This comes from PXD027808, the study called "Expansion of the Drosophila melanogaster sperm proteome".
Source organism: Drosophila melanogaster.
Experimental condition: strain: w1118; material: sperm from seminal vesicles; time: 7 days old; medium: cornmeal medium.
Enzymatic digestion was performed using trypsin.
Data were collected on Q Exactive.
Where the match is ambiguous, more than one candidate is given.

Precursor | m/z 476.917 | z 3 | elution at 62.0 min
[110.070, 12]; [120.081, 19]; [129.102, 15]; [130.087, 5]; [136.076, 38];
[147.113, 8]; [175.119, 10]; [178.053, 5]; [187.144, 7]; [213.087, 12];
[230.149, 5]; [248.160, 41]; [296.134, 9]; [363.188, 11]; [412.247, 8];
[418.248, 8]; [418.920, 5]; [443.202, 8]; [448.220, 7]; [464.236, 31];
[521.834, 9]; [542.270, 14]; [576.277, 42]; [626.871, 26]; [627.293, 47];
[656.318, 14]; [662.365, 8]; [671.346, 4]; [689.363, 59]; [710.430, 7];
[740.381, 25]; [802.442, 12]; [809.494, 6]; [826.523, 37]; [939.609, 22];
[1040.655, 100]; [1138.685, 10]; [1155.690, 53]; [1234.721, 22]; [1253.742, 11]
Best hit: KGFDAGLLYTDTK
Conf.: confident
Mods: none; Molecular formula: C65H101N15O21; Calculated mass: 1427.7296 Da; Explained intensity: 46%; Backbone bonds with an ion: 8 of 12; Precursor neutral mass: 1427.729 Da
Fragment matches:
y1 147.113
y2 248.160
y3 363.188
y4 464.236
y5 627.293
y6 740.381
b4 448.220
b6 576.277
b7 689.363
b8 802.442
y1-H2O 129.102
y1-NH3 130.087
y2-H2O 230.149
b7-H2O 671.346
immonium F 120.081
immonium Y 136.076
Likely also present: GTHFVNPDTIVTVRPVR (4+, m/z 477.77): y1 175.119, b3 296.134, b4 443.202, b5 542.270, b6 656.318, y7 826.523, y8 939.609, y9 1040.655, y10 1155.690